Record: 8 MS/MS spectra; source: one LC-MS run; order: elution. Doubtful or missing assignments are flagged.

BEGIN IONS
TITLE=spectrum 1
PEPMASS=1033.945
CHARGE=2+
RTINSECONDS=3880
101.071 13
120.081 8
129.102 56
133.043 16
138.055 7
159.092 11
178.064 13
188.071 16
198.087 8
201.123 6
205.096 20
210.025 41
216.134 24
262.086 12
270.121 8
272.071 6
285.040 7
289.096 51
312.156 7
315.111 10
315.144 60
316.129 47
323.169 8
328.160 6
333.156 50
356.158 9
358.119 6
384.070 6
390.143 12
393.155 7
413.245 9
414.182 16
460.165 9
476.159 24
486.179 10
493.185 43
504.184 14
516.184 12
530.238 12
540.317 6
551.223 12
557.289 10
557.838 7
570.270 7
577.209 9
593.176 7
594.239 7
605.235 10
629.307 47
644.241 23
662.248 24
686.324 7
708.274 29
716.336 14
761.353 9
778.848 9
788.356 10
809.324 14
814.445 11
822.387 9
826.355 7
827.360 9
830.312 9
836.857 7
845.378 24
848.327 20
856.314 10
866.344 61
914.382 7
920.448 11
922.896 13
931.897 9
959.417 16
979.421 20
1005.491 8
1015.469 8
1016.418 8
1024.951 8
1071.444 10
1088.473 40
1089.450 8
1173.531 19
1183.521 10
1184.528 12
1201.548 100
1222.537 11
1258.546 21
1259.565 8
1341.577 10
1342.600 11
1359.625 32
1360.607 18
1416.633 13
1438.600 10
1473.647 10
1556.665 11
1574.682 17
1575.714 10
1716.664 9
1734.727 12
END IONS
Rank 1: SKGPC(+57.02)VSENEIGTGGTC(+57.02)QW
Confidence: 98%
Molecular formula: C84H131N25O32S2 | Share of listed intensity explained: 62% | Taxon: Homo sapiens
Peak labels: imm(Q) = 101.071; imm(C(cam)) = 133.043; imm(W) = 159.092; y1 = 205.096; b2 = 216.134; internal TC(+57.02) = 262.086; internal C(+57.02)Q = 289.096; internal GPC(+57.02) = 315.111; y2-H2O = 315.144; y2-NH3 = 316.129; y2 = 333.156; internal TC(+57.02)Q = 390.143; internal GPC(+57.02)V = 414.182; internal SENE = 460.165; y3-NH3 = 476.159; y3 = 493.185; b5 = 530.238; y4-NH3 = 577.209; y4 = 594.239; b6 = 629.307; y6 = 708.274; b7 = 716.336; b16-H2O^2+ = 778.848; y7 = 809.324; b8-H2O = 827.360; b8 = 845.378; y8-H2O = 848.327; y8 = 866.344; b18-H2O^2+ = 922.896; b18^2+ = 931.897; b9 = 959.417; y9 = 979.421; p-H2O^2+ = 1024.951; b10-NH3 = 1071.444; b10 = 1088.473; b11-H2O = 1183.521; b11-NH3 = 1184.528; b11 = 1201.548; b13-NH3 = 1342.600; b13 = 1359.625; b14 = 1416.633; y13 = 1438.600; b15 = 1473.647; b16 = 1574.682; b17 = 1734.727

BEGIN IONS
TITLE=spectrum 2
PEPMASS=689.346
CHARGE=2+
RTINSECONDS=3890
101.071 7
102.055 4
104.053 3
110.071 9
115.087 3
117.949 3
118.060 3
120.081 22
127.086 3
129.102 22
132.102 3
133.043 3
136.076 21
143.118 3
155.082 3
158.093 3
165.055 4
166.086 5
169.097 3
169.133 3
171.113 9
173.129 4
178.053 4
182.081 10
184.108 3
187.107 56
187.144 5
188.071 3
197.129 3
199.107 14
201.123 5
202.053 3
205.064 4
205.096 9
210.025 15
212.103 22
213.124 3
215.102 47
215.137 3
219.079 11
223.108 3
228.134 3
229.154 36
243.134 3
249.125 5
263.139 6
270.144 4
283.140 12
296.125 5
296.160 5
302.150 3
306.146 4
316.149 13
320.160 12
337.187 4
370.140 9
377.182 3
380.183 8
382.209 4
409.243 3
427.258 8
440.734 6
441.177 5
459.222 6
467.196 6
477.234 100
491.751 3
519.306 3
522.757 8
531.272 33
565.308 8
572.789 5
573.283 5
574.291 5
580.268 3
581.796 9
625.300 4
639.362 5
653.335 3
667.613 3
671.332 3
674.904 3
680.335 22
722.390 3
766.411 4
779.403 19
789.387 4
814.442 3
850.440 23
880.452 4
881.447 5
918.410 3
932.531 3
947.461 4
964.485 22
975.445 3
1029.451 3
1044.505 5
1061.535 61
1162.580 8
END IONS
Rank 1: DVTPNAVDRLNY as its M+1 isotope
Confidence: 99%
Molecular formula: C59H93N17O21 | Share of listed intensity explained: 50% | Taxon: Homo sapiens
Peak labels: imm(Y) = 136.076; internal AV-CO = 143.118; internal AV = 171.113; internal VT-CO = 173.129; y1 = 182.081; internal PN-CO = 184.108; a2 = 187.107; internal TP = 199.107; internal VT = 201.123; internal PN = 212.103; b2 = 215.102; internal LN = 228.134; internal PNA = 283.140; y2 = 296.125; b3 = 316.149; internal PNAV = 382.209; y9-NH3^2+ = 522.757; y9^2+ = 531.272; y4 = 565.308; y10-H2O^2+ = 572.789; y10-NH3^2+ = 573.283; b6-H2O = 580.268; y10^2+ = 581.796; internal PNAVDR = 653.335; y5 = 680.335; y6 = 779.403; y7 = 850.440; y8-NH3 = 947.461; y8 = 964.485; y9-NH3 = 1044.505; y9 = 1061.535; y10 = 1162.580

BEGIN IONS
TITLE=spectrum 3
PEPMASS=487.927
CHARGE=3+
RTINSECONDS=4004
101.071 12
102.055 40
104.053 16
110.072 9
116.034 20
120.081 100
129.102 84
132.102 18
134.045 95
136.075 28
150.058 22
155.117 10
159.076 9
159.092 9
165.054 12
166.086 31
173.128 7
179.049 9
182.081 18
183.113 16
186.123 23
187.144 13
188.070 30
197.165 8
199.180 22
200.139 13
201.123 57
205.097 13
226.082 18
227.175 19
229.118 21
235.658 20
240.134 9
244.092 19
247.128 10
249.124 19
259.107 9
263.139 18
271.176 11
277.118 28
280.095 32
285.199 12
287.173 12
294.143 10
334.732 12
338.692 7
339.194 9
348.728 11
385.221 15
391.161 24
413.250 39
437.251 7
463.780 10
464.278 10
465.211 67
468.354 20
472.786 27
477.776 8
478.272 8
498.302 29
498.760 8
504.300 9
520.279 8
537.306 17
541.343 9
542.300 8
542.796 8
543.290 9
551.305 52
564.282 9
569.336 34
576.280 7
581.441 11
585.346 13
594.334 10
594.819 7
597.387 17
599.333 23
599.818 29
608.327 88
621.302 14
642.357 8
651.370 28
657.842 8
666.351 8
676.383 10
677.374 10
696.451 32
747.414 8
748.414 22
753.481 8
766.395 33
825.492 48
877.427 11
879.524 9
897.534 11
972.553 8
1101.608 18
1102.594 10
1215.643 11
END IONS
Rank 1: KRQALVEFENID
Confidence: 99%
Molecular formula: C64H104N18O21 | Share of listed intensity explained: 35% | Taxon: Homo sapiens
Peak labels: imm(Q) = 101.071; imm(E) = 102.055; y1-H2O = 116.034; imm(F) = 120.081; y1 = 134.045; y2-H2O = 229.118; y2 = 247.128; b6^2+ = 348.728; internal FEN = 391.161; b7^2+ = 413.250; b8-H2O^2+ = 477.776; b8-NH3^2+ = 478.272; b9-H2O^2+ = 542.300; b9-NH3^2+ = 542.796; b9^2+ = 551.305; b5 = 597.387; b10-NH3^2+ = 599.818; b10^2+ = 608.327; b6 = 696.451; b7 = 825.492; b8 = 972.553; b9 = 1101.608; b10 = 1215.643

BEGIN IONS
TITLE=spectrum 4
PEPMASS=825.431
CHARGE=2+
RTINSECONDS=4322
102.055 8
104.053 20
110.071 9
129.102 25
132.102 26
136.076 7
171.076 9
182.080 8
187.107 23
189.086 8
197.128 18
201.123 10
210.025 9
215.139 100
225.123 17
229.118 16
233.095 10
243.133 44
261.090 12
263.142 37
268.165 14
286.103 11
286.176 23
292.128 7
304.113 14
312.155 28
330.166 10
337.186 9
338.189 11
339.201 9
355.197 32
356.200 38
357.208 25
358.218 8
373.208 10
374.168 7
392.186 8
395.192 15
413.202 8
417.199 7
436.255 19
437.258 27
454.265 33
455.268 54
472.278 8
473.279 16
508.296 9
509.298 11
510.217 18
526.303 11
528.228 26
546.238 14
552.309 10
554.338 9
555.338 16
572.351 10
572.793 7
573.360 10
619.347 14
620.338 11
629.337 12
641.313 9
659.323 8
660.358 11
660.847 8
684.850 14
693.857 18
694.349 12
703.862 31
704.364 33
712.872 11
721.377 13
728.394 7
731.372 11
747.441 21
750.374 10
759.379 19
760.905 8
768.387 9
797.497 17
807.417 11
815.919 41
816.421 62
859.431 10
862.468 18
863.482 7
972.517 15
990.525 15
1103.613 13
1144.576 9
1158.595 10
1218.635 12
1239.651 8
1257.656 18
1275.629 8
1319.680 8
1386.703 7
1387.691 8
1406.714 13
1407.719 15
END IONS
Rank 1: ELSTDLQDKKVEML as its M+1 isotope
Confidence: 99%
Molecular formula: C70H121N17O26S | Share of listed intensity explained: 55% | Taxon: Homo sapiens
Peak labels: a1 = 102.055; imm(M) = 104.053; y1 = 132.102; internal ST-H2O = 171.076; internal ST = 189.086; internal LS = 201.123; a2 = 215.139; b2-H2O = 225.123; internal DL = 229.118; internal EM-CO = 233.095; b2 = 243.133; internal EM = 261.090; y2 = 263.142; internal STD-H2O = 286.103; internal STD = 304.113; b3-H2O = 312.155; b3 = 330.166; y3 = 392.186; b4-H2O = 413.202; internal LSTD = 417.199; b5-H2O = 528.228; b5 = 546.238; y9^2+ = 552.309; y5 = 619.347; b11^2+ = 629.337; b6-H2O = 641.313; b6 = 659.323; b12-H2O^2+ = 684.850; b12^2+ = 693.857; y12^2+ = 703.862; y12^2+ isotope = 704.364; y6 = 747.441; b13-H2O^2+ = 750.374; b13^2+ = 759.379; p-H2O^2+ = 815.919; p-H2O^2+ isotope = 816.421; y7 = 862.468; y8-H2O = 972.517; y8 = 990.525; y9 = 1103.613; b10 = 1158.595; y10 = 1218.635; b11-H2O = 1239.651; b11 = 1257.656; y11 = 1319.680; b12 = 1386.703; y12 = 1406.714; y12 isotope = 1407.719

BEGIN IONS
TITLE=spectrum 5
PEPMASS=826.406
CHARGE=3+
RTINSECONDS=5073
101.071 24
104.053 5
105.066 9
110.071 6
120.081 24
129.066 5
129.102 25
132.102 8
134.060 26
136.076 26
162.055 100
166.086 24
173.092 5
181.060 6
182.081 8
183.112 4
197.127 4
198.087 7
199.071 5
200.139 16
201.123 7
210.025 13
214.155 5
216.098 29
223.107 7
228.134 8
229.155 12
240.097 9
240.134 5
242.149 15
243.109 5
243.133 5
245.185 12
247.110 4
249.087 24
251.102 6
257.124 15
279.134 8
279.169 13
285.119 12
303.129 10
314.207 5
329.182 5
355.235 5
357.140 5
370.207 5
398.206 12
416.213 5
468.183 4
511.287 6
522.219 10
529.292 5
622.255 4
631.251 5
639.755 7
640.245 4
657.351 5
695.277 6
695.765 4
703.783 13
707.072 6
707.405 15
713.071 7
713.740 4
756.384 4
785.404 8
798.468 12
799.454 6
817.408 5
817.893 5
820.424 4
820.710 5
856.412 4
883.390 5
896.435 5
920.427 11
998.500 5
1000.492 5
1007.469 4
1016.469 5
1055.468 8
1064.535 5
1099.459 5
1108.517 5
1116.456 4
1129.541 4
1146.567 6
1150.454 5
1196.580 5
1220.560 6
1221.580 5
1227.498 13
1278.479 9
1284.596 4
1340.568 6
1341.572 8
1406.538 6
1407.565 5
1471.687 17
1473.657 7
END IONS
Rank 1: SQSLLQQQSAAGSQKEGPEGAN(+0.98)LF as its M+1 isotope
Confidence: 35%
Next best: SQSLLQQQSAAGSQKEGPEGANLF as its M+2 isotope (prob. 35%); SQSLLQQQSAAGSQ(+0.98)KEGPEGANLF as its M+1 isotope (prob. 10%); other (prob. 20%)
Deamidation and a 13C precursor both add about 1 Da.
Taxon: Homo sapiens
Peak labels, taking the likeliest candidate: imm(Q) = 101.071; imm(F) = 120.081; y1 = 166.086; b2-H2O = 198.087; b2-NH3 = 199.071; b2 = 216.098; y2 = 279.169; b3-H2O = 285.119; b3 = 303.129; b4-H2O = 398.206; b4 = 416.213; b5-H2O = 511.287; b5 = 529.292; b6 = 657.351; b7 = 785.404; b17-NH3^2+ = 856.412; b8-NH3 = 896.435; b9 = 1000.492

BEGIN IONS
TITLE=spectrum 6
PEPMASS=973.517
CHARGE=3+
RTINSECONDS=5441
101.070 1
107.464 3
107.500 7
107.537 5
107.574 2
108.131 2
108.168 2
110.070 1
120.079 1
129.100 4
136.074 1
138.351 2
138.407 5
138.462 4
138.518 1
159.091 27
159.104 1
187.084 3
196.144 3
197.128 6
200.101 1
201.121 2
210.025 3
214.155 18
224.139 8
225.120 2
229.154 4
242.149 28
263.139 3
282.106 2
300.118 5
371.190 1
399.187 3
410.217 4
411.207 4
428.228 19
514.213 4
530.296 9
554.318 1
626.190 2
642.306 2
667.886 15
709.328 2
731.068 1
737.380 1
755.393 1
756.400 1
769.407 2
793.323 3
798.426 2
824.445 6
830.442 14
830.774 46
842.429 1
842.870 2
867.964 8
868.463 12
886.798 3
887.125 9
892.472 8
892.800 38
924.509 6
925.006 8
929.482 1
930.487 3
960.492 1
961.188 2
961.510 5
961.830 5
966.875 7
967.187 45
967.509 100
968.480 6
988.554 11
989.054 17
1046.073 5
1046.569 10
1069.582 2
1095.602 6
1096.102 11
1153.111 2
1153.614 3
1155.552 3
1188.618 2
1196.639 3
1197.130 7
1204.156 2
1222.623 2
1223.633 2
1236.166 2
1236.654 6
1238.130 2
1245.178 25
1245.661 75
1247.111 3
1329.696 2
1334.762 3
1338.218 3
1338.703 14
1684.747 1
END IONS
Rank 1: QLWPSDVDKLSPTDNLPRGSRAHITL as its M+2 isotope
Confidence: 90%
Molecular formula: C128H206N38O40 | Share of listed intensity explained: 56% | Taxon: Homo sapiens
Peak labels: a1 = 101.070; imm(H) = 110.070; imm(W) = 159.091; a2 = 214.155; b2-H2O = 224.139; b2-NH3 = 225.120; b2 = 242.149; internal PSD-H2O = 282.106; internal PSD = 300.118; internal PSDV = 399.187; b3-H2O = 410.217; b3-NH3 = 411.207; b3 = 428.228; internal PSDVD = 514.213; y10^2+ = 554.318; internal PSDVDK = 642.306; y12^2+ = 667.886; b6-H2O = 709.328; y15^2+ = 824.445; y23^3+ = 830.442; y23^3+ isotope = 830.774; y16^2+ = 867.964; y16^2+ isotope = 868.463; y24^3+ = 892.472; y24^3+ isotope = 892.800; y17^2+ = 924.509; y17^2+ isotope = 925.006; p-NH3^3+ = 967.187; y18^2+ = 988.554; y18^2+ isotope = 989.054; y19^2+ = 1046.073; y19^2+ isotope = 1046.569; y20^2+ = 1095.602; y20^2+ isotope = 1096.102; y21^2+ = 1153.111; y21^2+ isotope = 1153.614; y22^2+ = 1196.639; y23-H2O^2+ = 1236.166; y23-NH3^2+ = 1236.654; y23^2+ = 1245.178; y24-NH3^2+ = 1329.696; y12 = 1334.762; y24^2+ = 1338.218

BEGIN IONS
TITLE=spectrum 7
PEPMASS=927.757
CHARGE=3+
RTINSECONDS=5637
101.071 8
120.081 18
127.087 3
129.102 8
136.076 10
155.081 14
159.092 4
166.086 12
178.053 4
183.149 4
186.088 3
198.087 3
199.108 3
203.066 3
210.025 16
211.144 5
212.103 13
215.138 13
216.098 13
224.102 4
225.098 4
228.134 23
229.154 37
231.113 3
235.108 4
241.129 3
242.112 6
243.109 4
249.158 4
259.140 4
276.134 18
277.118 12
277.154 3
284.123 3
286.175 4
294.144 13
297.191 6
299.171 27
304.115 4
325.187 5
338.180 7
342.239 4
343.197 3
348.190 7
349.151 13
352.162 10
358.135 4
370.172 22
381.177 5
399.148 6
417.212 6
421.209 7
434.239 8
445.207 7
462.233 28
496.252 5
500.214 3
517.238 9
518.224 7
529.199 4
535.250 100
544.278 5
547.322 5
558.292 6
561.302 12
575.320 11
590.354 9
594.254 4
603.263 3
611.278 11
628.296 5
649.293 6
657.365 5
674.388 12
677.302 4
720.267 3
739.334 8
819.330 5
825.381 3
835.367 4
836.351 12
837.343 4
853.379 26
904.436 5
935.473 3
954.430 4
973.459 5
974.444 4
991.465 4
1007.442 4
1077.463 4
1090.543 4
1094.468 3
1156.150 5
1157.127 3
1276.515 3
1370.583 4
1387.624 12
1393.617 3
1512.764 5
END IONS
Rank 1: INAYLVDDSVSDTPGGLGNDQNPGSQF as its M+1 isotope
Confidence: 90%
Next best: INAYLVDDSVSDTPGGLGN(+0.98)DQNPGSQF (prob. 5%)
Deamidation and a 13C precursor both add about 1 Da.
Molecular formula: C118H178N32O46 | Share of listed intensity explained: 62% | Taxon: Homo sapiens
Peak labels, taking the likeliest candidate: imm(Q) = 101.071; imm(F) = 120.081; internal PG-CO = 127.087; imm(Y) = 136.076; internal PG = 155.081; y1 = 166.086; internal NA = 186.088; internal SQ-H2O = 198.087; internal TP = 199.108; internal DS = 203.066; internal NP = 212.103; internal SQ = 216.098; internal PGS-H2O = 224.102; b2 = 228.134; internal AY = 235.108; internal PGS = 242.112; internal QN = 243.109; internal YL-CO = 249.158; y2-H2O = 276.134; y2-NH3 = 277.118; internal YL = 277.154; y2 = 294.144; b3 = 299.171; internal SDT = 304.115; internal PGGL = 325.187; internal AYL = 348.190; internal NAY = 349.151; internal NDQ = 358.135; internal PGSQ = 370.172; y3 = 381.177; a4 = 434.239; b4-NH3 = 445.207; b4 = 462.233; internal PGGLGN = 496.252; y5-H2O = 517.238; y5-NH3 = 518.224; y5 = 535.250; a5 = 547.322; b5-NH3 = 558.292; b5 = 575.320; y6 = 649.293; b6-NH3 = 657.365; b6 = 674.388; b8 = 904.436; b9-H2O = 973.459; b9-NH3 = 974.444; b9 = 991.465; b10 = 1090.543; y14-NH3 = 1370.583; y14 = 1387.624

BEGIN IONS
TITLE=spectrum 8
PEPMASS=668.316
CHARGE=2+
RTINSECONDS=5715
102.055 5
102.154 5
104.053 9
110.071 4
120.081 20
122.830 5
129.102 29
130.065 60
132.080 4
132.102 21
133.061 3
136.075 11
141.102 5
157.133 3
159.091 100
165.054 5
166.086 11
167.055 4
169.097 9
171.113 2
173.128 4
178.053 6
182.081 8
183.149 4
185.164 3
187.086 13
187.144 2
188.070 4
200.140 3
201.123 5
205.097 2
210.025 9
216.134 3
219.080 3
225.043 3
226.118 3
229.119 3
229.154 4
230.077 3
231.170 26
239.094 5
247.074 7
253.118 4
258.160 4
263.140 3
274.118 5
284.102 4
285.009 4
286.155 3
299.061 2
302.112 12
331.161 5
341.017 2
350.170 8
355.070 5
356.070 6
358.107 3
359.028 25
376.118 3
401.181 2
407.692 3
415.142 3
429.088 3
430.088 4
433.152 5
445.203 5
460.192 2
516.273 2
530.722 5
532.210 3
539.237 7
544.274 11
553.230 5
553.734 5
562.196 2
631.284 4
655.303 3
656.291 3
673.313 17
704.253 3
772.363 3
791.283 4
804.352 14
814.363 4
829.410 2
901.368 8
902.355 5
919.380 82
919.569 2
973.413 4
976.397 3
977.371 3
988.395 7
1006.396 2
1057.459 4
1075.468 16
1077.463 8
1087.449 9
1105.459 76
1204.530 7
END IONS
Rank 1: KSN(+0.98)NVEMDWVL
Confidence: 90%
Next best: KSNN(+0.98)VEMDWVL (prob. 10%)
Localization is not certain.
Molecular formula: C58H90N14O20S | Share of listed intensity explained: 55% | Taxon: Homo sapiens
Peak labels, taking the likeliest candidate: imm(E) = 102.055; imm(M) = 104.053; y1 = 132.102; imm(W) = 159.091; internal VE-CO = 201.123; b2 = 216.134; internal MD-CO = 219.080; internal VE = 229.119; internal N(+0.98)N = 230.077; y2 = 231.170; internal MD = 247.074; internal WV-CO = 258.160; internal DW-CO = 274.118; internal WV = 286.155; internal DW = 302.112; b3 = 331.161; internal EMD-H2O = 358.107; internal EMD = 376.118; internal DWV = 401.181; internal MDW = 433.152; b4 = 445.203; b8^2+ = 460.192; a5 = 516.273; b5 = 544.274; b9^2+ = 553.230; b9^2+ isotope = 553.734; internal EMDW = 562.196; b6-H2O = 655.303; b6-NH3 = 656.291; b6 = 673.313; b7 = 804.352; b8-H2O = 901.368; b8-NH3 = 902.355; b8 = 919.380; a9 = 1077.463; b9-H2O = 1087.449; b9 = 1105.459; b10 = 1204.530

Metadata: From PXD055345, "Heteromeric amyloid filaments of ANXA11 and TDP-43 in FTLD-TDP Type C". Organism: Homo sapiens. The sample: material: prefrontal cortex, sarkosyl-insoluble filament extract; clinical group: FTLD-TDP type C; extract: sarkosyl-insoluble, chymotrypsin digest; fraction: 2. Peptides were generated by digestion with chymotrypsin. MS/MS on Q Exactive Plus, fragmentation by HCD.